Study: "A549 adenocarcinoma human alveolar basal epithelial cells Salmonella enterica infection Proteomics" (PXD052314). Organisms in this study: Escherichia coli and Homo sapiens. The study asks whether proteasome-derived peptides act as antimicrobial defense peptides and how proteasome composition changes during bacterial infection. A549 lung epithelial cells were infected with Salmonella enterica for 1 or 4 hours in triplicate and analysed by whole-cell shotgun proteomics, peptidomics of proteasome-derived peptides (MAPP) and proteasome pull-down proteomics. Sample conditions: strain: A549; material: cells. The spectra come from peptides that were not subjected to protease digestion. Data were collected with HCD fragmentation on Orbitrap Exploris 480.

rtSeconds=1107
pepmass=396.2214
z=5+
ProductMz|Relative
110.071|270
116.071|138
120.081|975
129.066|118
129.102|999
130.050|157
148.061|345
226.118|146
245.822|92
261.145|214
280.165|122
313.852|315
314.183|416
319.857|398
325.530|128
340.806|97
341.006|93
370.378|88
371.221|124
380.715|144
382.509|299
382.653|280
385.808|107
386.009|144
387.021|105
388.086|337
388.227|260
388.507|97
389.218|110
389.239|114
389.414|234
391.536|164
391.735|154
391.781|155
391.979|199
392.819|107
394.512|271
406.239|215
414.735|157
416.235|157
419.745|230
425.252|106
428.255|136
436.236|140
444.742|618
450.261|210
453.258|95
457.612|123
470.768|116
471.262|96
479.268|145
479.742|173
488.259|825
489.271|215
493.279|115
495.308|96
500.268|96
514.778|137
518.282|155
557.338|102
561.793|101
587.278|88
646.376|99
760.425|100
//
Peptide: KKGQKVGEFSGANKEKLE (high, 99%)
Modified residues: none | Molecular formula: C86H145N25O28 | Monoisotopic mass: 1976.0691 Da | Precursor error: +0.8 ppm | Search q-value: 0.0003 | Species: Homo sapiens
Ions assigned: 120.081 [imm. F], 129.066 [internal GA], 129.102 [b2 2+], 130.050 [y1-H2O], 148.061 [y1], 261.145 [y2], 314.183 [internal KGQ], 380.715 [y6 2+], 389.239 [y3], 392.819 [precursor-NH3 5+], 416.235 [y7 2+], 419.745 [b8-NH3 2+], 425.252 [b4-NH3], 428.255 [b8 2+], 444.742 [y8 2+], 479.742 [y9-NH3 2+], 488.259 [y9 2+], 493.279 [b9-NH3 2+], 500.268 [y4-H2O], 518.282 [y4], 561.793 [y10 2+], 646.376 [y5], 760.425 [y6]